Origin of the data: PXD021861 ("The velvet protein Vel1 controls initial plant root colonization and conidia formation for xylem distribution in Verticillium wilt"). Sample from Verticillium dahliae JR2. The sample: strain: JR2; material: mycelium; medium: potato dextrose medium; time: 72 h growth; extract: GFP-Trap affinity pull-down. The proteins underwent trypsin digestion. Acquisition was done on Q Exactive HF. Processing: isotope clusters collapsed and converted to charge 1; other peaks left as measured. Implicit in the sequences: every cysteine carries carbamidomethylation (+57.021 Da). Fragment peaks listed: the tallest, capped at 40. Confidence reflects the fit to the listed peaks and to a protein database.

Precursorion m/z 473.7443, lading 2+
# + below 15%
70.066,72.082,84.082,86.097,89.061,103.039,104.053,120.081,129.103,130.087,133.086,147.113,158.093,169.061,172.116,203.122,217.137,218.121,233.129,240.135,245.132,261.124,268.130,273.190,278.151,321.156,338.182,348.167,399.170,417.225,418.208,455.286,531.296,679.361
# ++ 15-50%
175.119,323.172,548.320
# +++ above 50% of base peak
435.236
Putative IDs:
1. [Gln->pyro-Glu]-QGVMLPYR	0.99
Modifications: cyclisation to pyroglutamate on the N-terminus
Formula: C43H67N11O11S
Intensity explained: 77%
Measured neutral mass: 945.474 Da
Residues whose order the peaks leave open: Q1-G2
Annotated peaks: 70.066 imm P, 72.082 imm V, 86.097 imm L/I, 104.053 imm M, 158.093 y1-NH3, 169.061 b2, 175.119 y1, 217.137 int ML-CO, 233.129 int PY-CO, 240.135 a3, 245.132 int ML, 261.124 int PY, 268.130 b3, 321.156 y2-NH3, 338.182 y2, 399.170 b4, 417.225 y3-H2O, 418.208 y3-NH3, 435.236 y3, 531.296 y4-NH3, 548.320 y4, 679.361 y5